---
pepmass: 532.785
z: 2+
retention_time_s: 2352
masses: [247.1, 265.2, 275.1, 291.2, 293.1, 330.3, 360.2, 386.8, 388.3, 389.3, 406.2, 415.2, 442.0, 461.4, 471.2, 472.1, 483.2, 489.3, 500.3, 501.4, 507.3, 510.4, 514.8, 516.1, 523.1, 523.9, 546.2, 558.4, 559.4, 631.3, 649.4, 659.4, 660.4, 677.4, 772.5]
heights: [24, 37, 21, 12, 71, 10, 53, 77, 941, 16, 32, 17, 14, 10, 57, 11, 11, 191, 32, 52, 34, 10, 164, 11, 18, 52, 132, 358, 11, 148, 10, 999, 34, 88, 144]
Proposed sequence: EYITGIPGSK
Est. probability: 0.99
Matched intensity: 84%
Protein: Large ribosomal subunit protein uL16 (rpl10e, A0A558GA80)
Protein positions: 21-30
Protein's organism: Haloferax volcanii
Peak assignments: 659.4 [y7+] | 388.3 [y4+] | 558.4 [y6+] | 489.3 [b4-H2O+] | 772.5 [y8+] | 546.2 [b5-H2O+] | 677.4 [b6+] | 386.8 [y8++] | 293.1 [b2+] | 523.9 [precursor-H2O++] | 501.4 [y5+] | 265.2 [a2+] | 507.3 [b4+] | 406.2 [b3+] | 275.1 [b2-H2O+] | 389.3 [y4+ 13C] | 291.2 [y3+] | 559.4 [y6+ 13C]

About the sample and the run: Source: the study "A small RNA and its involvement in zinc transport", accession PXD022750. Taxonomy: Haloferax volcanii. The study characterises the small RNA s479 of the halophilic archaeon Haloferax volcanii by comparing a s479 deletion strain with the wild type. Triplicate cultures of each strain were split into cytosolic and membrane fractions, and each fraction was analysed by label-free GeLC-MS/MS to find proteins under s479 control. Conditions of this sample: strain: H66; genotype: wild type; material: cells; extract: cytosolic fraction; medium: Hv-Ca medium with uracil; time: exponential phase (OD650 0.6-0.74). The digestion used trypsin. The fragmentation method was CID, and the measurements were made on LTQ Orbitrap Velos. Fragment m/z values are accurate only to about 0.5.